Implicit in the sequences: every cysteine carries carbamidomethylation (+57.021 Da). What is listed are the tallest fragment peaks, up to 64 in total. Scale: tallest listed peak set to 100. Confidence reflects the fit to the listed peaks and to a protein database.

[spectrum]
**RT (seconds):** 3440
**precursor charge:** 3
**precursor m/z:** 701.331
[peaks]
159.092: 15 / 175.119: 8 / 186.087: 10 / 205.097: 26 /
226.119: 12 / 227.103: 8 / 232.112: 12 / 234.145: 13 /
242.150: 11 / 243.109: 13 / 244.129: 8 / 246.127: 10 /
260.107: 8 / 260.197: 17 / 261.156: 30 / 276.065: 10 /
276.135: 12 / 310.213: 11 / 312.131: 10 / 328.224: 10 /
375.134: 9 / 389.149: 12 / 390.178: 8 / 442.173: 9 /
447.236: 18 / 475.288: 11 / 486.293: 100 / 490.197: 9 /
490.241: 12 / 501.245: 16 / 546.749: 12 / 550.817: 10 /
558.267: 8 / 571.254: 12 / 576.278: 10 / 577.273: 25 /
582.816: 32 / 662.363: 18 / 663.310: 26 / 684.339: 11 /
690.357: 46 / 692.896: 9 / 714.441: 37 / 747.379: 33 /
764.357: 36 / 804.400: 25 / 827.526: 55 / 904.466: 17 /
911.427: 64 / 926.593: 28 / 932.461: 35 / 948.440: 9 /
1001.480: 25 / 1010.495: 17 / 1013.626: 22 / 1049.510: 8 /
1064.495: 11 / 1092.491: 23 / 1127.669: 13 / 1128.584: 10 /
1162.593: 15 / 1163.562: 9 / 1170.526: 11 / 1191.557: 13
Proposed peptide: RGFESIGGQCVFTSEWNK
Confidence: 0.99
Modified residues: only the fixed ones
Elemental formula: C92H136N26O29S
Explained intensity: 45%
Cleavages seen: 13 of 17
Protein match: DNA-cytosine methyltransferase (dcm, P0AEE0)
Position in protein: 101-118
Measured neutral mass: 2100.971 Da
Order not shown by the fragments: R1-E4, N17-K18
Ion assignments: y(7) at 911.427 | b(6) at 690.357 | y(6) at 764.357 | b(9) at 932.461 | b(7) at 747.379 | y(2) at 261.156 | y(5) at 663.310 | b(5) at 577.273 | b(8) at 804.400 | b(10) at 1092.491 | a(6) at 662.363 | y(3) at 447.236 | y(8) at 1010.495 | a(9) at 904.466 | immonium W at 159.092 | b(11) at 1191.557 | internal-GGQ at 243.109 | b(10)²⁺ at 546.749 | b(4) at 490.241 | a(10) at 1064.495 | y(9) at 1170.526 | y(4) at 576.278 | a(11) at 1163.562 | y(4)-H2O at 558.267 | y(2)-NH3 at 244.129

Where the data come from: This sample is of Escherichia coli origin. The study develops and validates false-discovery-rate estimation for protein-protein interactions identified by crosslinking mass spectrometry in E. coli. In this dataset, complexes affinity-purified from E. coli K12 strains with endogenously SPA-tagged RpoB, NusG or YacL were crosslinked with the photoactivatable crosslinker sulfo-SDA. Crosslinked peptides were separated by size exclusion and acquired per fraction in duplicate injections to map the binding site of YacL on RNA polymerase. Conditions of this sample: run type: fraction series; strain: K12; material: affinity pull-down eluate from cell lysate; genotype: SPA-tagged nusG; treatment: anti-FLAG pull-down, bait NusG; extract: sulfo-SDA crosslinked tryptic peptides, peptide size exclusion fraction; fraction: SEC fraction 10. Protease for the digest: trypsin. MS/MS acquired on Orbitrap Fusion Lumos.